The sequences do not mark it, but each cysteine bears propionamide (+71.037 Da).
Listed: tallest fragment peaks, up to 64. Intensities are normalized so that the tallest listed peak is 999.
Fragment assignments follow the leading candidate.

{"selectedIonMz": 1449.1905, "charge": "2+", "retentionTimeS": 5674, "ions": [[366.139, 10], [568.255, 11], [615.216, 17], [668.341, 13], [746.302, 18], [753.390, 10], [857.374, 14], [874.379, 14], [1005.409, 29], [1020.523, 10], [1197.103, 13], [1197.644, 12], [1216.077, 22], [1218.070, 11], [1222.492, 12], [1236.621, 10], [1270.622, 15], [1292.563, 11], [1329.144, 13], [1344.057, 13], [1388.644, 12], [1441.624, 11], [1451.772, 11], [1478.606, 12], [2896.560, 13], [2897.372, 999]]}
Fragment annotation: b5-H2O+ 615.216; b6+ 746.302; b7+ 874.379; y10+ 1020.523; y23++ 1270.622; b11+ 1292.563; precursor+ 2897.372
Ranking:
1. NENCTLQFEAAWALTNIASGTSQQTK | 60%

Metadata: organism=Homo sapiens. Sample conditions: material: cerebral cortex; clinical group: chronic traumatic encephalopathy; extract: sarkosyl-insoluble fraction. The protease used was trypsin. The mass spectrometer used for acquisition was timsTOF Pro.